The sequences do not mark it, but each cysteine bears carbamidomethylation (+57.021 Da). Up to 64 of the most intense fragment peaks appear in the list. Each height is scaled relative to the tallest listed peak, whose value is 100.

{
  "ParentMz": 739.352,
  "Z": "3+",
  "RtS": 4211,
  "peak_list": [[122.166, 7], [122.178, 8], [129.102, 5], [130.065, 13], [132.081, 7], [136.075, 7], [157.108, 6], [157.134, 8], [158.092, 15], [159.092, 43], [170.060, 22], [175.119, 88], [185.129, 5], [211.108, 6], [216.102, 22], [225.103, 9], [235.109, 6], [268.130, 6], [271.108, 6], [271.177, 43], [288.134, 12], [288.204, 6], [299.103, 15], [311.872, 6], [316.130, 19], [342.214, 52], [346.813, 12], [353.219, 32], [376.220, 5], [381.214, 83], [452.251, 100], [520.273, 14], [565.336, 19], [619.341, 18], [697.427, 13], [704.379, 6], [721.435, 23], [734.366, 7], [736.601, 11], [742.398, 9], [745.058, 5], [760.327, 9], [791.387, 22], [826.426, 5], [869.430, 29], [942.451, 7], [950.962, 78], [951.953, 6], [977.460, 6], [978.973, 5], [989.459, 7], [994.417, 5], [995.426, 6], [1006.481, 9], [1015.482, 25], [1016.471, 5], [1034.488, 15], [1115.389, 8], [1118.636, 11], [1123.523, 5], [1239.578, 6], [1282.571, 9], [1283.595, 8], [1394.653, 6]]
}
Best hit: WEYSTRPVYGWGDVGSTQK, confident, 99%
Formula: C101H142N26O31 | Explained intensity: 30% | Backbone bonds with an ion: 10 of 18 | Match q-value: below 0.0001 | Protein match: Tocopherol cyclase (KIW84_050747, A0A9D5ACW0) | Location: 231-249 | Species: Pisum sativum | Stretches of unproven order: S4-Y9, G15-S16, T17-K19
Peaks accounted for:
ion	m/z
y1-H2O	129.102
Imm-Y	136.075
Imm-W	159.092
a2	288.134
b2	316.130
y3	376.220
y5	520.273
y6	619.341
y7	734.366
y8	791.387
y16 2+	869.430
y17-NH3 2+	942.451
y17 2+	950.962
y9	977.460
y18-H2O 2+	1006.481
y18 2+	1015.482
y10-H2O	1016.471
y10	1034.488
b10	1239.578

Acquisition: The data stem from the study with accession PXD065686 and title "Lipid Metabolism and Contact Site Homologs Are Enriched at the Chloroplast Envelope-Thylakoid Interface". The sample originates from Lathyrus oleraceus. Pea chloroplasts were lysed, and membranes were separated on discontinuous then continuous sucrose gradients. Fractions were TCA-precipitated, gel-loaded and digested in-gel with trypsin. Peptides were run by nano-LC-MS/MS on a CSH C18 column with an Orbitrap Eclipse and searched with Mascot. Sample conditions: material: chloroplast membrane fraction; extract: sucrose gradient membrane fraction, in-gel tryptic digest. enzyme=trypsin. Spectra from Orbitrap Eclipse.